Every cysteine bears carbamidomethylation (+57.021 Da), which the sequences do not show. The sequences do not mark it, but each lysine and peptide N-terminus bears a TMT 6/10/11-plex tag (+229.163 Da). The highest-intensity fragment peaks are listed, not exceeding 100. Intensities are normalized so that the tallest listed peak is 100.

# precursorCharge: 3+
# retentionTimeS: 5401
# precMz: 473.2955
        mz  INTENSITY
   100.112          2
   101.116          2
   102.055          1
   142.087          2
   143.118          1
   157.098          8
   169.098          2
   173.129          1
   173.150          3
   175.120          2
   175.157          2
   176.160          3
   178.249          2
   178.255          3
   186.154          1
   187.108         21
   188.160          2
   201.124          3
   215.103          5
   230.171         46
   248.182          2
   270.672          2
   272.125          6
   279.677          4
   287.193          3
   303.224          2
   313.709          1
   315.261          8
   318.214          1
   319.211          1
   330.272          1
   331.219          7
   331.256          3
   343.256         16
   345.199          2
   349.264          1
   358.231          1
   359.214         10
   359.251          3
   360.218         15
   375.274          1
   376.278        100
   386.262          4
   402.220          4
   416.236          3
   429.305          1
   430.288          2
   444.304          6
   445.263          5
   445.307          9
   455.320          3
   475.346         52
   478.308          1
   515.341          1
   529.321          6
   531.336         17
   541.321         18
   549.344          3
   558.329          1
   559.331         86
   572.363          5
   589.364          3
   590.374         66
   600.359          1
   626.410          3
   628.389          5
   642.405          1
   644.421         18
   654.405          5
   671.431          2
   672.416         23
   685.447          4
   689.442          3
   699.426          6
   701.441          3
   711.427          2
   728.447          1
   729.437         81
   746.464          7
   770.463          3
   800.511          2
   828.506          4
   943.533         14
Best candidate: LESIGVDVK (very strong, 99%)
PTMs: only the fixed ones; Chemical formula: C58[13C]8H114N12[15N]2O19; Calculated mass: 1416.8594 Da; Mass error: +3.7 ppm; From protein: Translation initiation factor IF-2 (infB, Q24UI6); Species: Desulfitobacterium hafniense; Neutral mass: 1416.865 Da
Fragment ions: imm(E) at 102.055 | internal-GV at 157.098 | internal-SI-CO at 173.129 | internal-VD-CO at 187.108 | internal-SI at 201.124 | internal-VD at 215.103 | cleaved tag at 230.171 | internal-GVD at 272.125 | a1 at 315.261 | b1 at 343.256 | y8 3+ at 359.214 | y1-NH3 at 359.251 | y1 at 376.278 | a2 at 444.304 | y2 at 475.346 | a3 at 531.336 | b3-H2O at 541.321 | b3 at 559.331 | y3-H2O at 572.363 | y3 at 590.374 | a4 at 644.421 | b4-H2O at 654.405 | y4-H2O at 671.431 | b4 at 672.416 | y4 at 689.442 | a5 at 701.441 | b5-H2O at 711.427 | y5-H2O at 728.447 | b5 at 729.437 | y5 at 746.464 | a6 at 800.511 | b6 at 828.506 | b7 at 943.533

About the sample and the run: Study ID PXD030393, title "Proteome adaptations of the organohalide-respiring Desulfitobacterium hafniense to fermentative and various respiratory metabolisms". Sample species: Desulfitobacterium hafniense DCB-2. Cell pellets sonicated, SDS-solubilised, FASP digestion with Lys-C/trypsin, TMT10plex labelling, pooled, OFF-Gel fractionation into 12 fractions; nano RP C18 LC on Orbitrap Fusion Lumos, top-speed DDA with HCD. Experimental condition: strain: DCB-2; material: cells; extract: OFF-Gel peptide fraction; fraction: 01. The proteins had been digested by trypsin. Instrument used: Orbitrap Fusion Lumos. Fragmentation used: HCD.